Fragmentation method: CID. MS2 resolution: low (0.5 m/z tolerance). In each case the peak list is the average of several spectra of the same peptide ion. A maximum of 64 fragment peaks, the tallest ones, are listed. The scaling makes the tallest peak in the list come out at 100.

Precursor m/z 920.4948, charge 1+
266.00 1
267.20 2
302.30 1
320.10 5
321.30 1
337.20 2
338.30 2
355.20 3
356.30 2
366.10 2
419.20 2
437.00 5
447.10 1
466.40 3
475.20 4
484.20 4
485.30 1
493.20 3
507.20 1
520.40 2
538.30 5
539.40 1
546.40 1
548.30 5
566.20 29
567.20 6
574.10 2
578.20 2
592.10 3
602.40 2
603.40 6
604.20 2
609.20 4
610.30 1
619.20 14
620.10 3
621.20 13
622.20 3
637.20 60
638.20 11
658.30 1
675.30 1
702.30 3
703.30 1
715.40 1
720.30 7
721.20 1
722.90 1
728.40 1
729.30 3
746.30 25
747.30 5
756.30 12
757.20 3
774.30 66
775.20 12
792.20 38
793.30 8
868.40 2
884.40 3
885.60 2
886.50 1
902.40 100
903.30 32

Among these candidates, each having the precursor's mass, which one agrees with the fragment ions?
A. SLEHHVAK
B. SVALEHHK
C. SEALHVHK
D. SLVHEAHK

D - SLVHEAHK. In terms of matched b and y ions, the counts are 4 for A, 2 for B, 4 for C and 8 for D.

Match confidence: high, 99%
Fragment assignments:
y4 484.20
y4 iso1 485.30
b5 566.20
b5 iso1 567.20
b6-H2O 619.20
b6-H2O iso1 620.10
y5 621.20
y5 iso1 622.20
b6 637.20
b6 iso1 638.20
y6 720.30
y6 iso1 721.20
a7 746.30
b7-H2O 756.30
b7-H2O iso1 757.20
b7 774.30
b7 iso1 775.20
precursor-H2O 902.40